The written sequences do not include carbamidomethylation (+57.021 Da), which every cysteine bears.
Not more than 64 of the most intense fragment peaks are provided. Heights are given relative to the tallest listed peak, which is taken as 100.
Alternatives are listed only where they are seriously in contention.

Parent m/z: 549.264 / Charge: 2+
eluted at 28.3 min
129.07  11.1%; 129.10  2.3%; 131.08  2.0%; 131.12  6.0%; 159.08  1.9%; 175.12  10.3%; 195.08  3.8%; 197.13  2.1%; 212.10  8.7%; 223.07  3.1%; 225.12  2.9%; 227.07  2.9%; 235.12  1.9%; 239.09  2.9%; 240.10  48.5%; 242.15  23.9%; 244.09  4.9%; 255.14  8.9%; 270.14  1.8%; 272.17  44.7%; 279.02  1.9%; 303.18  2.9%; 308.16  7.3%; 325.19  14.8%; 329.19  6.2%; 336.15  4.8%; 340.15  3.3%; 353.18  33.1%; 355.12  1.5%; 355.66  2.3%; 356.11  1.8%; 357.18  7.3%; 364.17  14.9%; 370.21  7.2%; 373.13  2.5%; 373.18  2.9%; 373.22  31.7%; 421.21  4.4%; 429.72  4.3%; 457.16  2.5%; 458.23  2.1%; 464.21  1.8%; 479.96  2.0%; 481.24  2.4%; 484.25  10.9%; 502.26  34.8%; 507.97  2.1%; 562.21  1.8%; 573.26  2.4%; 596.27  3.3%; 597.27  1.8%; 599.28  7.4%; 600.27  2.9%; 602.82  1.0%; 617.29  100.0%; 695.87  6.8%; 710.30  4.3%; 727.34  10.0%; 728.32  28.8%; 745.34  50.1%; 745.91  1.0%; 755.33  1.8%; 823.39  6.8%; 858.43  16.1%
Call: [Gln->pyro-Glu]-QQLQDETPR (prob. 99%)
Modified residues: cyclisation to pyroglutamate on the N-terminus; Intensity explained: 84%; From protein: Testis-specific serine kinase substrate (TSKS, Q9UJT2); Residues: 229-237
Peak identities:
617.29  y5
745.34  y6
240.10  b2
272.17  y2
502.26  y4
353.18  b3
373.22  y3
728.32  y6-NH3
242.15  internal QL
858.43  y7
364.17  y6-H2O^2
325.19  a3
484.25  y4-H2O
175.12  y1
727.34  y6-H2O
255.14  y2-NH3
212.10  a2
599.28  y5-H2O
357.18  internal LQD
370.21  internal QLQ
244.09  internal QD
336.15  b3-NH3
421.21  y7-NH3^2
429.72  y7^2
596.27  b5
223.07  b2-NH3
373.18  y6^2
373.13  internal QDE
481.24  b4
464.21  b4-NH3
355.12  internal QDE-H2O

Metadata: The analysed material came from Homo sapiens. Fragmentation = HCD.